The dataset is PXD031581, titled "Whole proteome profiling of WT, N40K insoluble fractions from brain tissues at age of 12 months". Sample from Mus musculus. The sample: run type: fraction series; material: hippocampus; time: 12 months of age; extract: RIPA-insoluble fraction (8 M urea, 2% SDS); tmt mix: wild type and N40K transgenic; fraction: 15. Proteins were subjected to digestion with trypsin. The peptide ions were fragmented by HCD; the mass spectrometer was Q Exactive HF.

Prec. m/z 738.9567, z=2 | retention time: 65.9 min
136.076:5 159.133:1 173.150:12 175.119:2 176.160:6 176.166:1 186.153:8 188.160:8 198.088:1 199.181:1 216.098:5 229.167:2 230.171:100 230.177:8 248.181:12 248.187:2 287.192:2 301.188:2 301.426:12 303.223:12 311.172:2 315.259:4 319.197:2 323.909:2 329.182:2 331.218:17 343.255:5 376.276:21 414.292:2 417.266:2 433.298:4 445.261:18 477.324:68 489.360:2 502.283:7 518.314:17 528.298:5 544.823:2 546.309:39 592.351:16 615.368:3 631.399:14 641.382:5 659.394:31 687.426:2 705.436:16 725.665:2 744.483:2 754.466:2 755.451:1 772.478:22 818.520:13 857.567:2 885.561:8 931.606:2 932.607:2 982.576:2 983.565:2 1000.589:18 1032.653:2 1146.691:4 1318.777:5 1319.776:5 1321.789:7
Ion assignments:
376.276: y1
477.324: y2
592.351: y3
705.436: y4
818.520: y5
931.606: y6
1032.653: y7
1146.691: y8
331.218: b1
445.261: b2
546.309: b3
659.394: b4
772.478: b5
885.561: b6
1000.589: b7
687.426: y4-H2O
528.298: b3-H2O
641.382: b4-H2O
754.466: b5-H2O
755.451: b5-NH3
982.576: b7-H2O
983.565: b7-NH3
303.223: a1
417.266: a2
518.314: a3
631.399: a4
744.483: a5
857.567: a6
198.088: int. NT-H2O
216.098: int. NT
311.172: int. NTL-H2O
329.182: int. NTL
230.171: tag ion
932.607: y6 iso1
Best match: [TMT6plex]-TNTLLLDTK[TMT6plex] (very high, 99%)
Modified residues: a TMT 6/10/11-plex tag on the N-terminus and a TMT 6/10/11-plex tag on K9
Molecular formula: C60[13C]8H119N13[15N]2O20
Monoisotopic mass: 1475.8965 Da
Explained intensity: 78%
Source protein: Tektin-2 (Tekt2, Q922G7)
Taxon: Mus musculus
Precursor neutral mass: 1475.899 Da